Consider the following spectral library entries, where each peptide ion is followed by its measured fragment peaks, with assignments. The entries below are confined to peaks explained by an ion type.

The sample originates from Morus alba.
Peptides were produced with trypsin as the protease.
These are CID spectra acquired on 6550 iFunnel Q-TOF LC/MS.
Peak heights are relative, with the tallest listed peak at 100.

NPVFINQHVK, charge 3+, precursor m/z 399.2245
541.318[42.3] y9^2
494.263[19.8] y4-NH3
492.780[14.6] y8^2
443.246[23.8] y7^2
393.224[16.8] precursor-H2O^3
369.716[45.8] y6^2
361.211[100.0] y9^3
313.176[24.5] y5^2
294.139[17.3] b3-NH3
246.184[31.3] y2
212.101[18.1] b2
184.109[31.7] a2
120.080[40.6] Imm-F
87.054[28.3] a1
86.097[21.4] Imm-L/I
72.079[22.9] Imm-V
70.064[48.4] Imm-P
Match confidence: 99%